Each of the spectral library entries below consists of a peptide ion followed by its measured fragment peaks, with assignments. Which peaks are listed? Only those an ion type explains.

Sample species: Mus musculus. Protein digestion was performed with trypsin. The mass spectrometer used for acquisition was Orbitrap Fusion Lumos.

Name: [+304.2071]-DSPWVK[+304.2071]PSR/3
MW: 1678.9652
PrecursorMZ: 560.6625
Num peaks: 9
175.1186 72 y(1)+
305.2139 100 cleaved tag
359.2031 44 y(3)+
420.2407 60 b(1)+
507.2727 41 b(2)+
790.4036 28 b(4)+
1173.7032 47 y(7)+
1260.7358 70 y(8)+
1679.9703 71 parent+
Reliability: 0.99

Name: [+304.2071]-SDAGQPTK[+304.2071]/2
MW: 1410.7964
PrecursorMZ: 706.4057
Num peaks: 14
305.2134 30 cleaved tag
392.2452 11 b(1)+
451.3185 36 y(1)+
507.2719 47 b(2)+
552.3655 11 y(2)+
578.3082 18 b(3)+
635.3300 29 b(4)+
649.4182 100 y(3)+
735.3927 33 a(5)+
760.4494 7 y(4)-NH3+
763.3878 73 b(5)+
834.4968 7 y(5)+
905.5328 10 y(6)+
961.4838 5 b(7)+
Reliability: 0.99

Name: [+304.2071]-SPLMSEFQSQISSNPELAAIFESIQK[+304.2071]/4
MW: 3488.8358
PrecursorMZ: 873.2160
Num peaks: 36
120.0802 44 immonium F
199.0704 9 SE-H2O internal
199.1069 8 PE-CO internal
216.0969 15 QS internal
217.0811 10 SE internal
227.1017 18 PE internal
276.1332 18 FQ internal
277.1172 8 EF internal
305.2134 13 cleaved tag
340.1856 16 PEL internal
392.2452 44 b(1)+
411.2226 10 PELA internal
451.3185 67 y(1)+
482.2593 13 PELAA internal
561.3663 9 y(2)-H2O+
562.3504 25 y(2)-NH3+
574.3864 8 a(3)+
579.3769 67 y(2)+
602.3818 77 b(3)+
692.4604 19 y(3)+
733.4216 70 b(4)+
779.4923 25 y(4)+
802.4432 44 b(5)-H2O+
820.4538 26 b(5)+
908.5348 14 y(5)+
921.5030 8 a(6)+
931.4848 30 b(6)-H2O+
949.4951 100 b(6)+
1055.6025 30 y(6)+
1096.5636 33 b(7)+
1168.6859 12 y(7)+
1224.6207 21 b(8)+
1239.7238 10 y(8)+
1311.6549 15 b(9)+
1439.7069 8 b(10)+
1552.7938 12 b(11)+
Reliability: 0.99

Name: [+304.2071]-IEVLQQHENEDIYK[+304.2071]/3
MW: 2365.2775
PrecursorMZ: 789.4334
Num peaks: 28
110.0707 51 immonium H
239.1129 7 HE-CO internal
242.1490 7 LQ internal
249.0972 17 HE-H2O internal
257.1234 5 QQ internal
266.1233 5 QH internal
267.1078 9 HE internal
305.2133 27 cleaved tag
390.3025 16 a(1)+
418.2971 29 b(1)+
451.3186 45 y(1)+
547.3397 73 b(2)+
614.3815 41 y(2)+
618.4130 10 a(3)+
646.4080 100 b(3)+
727.4649 20 y(3)+
759.4917 65 b(4)+
842.4903 11 y(4)+
887.5498 44 b(5)+
987.6143 5 a(6)+
1015.6074 29 b(6)+
1085.5784 12 y(6)+
1152.6637 9 b(7)+
1214.6207 7 y(7)+
1281.7084 10 b(8)+
1395.7542 6 b(9)+
1621.8052 5 b(11)-H2O+
1639.8186 20 b(11)+
Reliability: 0.99

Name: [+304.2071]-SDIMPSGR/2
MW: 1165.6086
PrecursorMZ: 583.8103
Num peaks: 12
158.0919 12 y(1)-NH3+
175.1185 30 y(1)+
302.1452 9 y(3)-NH3+
305.2137 28 cleaved tag
399.1977 40 y(4)-NH3+
416.2244 27 y(4)+
507.2722 45 b(2)+
547.2645 12 y(5)+
620.3561 34 b(3)+
660.3479 100 y(6)+
751.3955 20 b(4)+
1166.6127 49 parent+
Reliability: 0.99

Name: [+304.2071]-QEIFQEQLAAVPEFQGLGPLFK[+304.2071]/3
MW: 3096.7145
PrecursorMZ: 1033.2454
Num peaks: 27
120.0801 29 immonium F
183.1482 11 PL-CO internal
199.1068 12 PE-CO internal
211.1431 7 PL internal
227.1016 25 PE internal
240.0964 7 QE-H2O internal
258.1068 22 QE internal
276.1331 30 FQ internal
305.2133 19 cleaved tag
374.1696 10 PEF internal
405.1759 7 FQE internal
433.2710 14 b(1)+
451.3181 62 y(1)+
562.3136 45 b(2)+
598.3862 28 y(2)+
647.4035 11 a(3)+
675.3972 100 b(3)+
808.5217 28 y(4)+
822.4650 62 b(4)+
865.5434 42 y(5)+
950.5229 48 b(5)+
1035.6481 16 y(7)+
1079.5659 56 b(6)+
1207.6219 26 b(7)+
1320.7059 27 b(8)+
1391.7423 14 b(9)+
1462.7825 11 b(10)+
Reliability: 0.99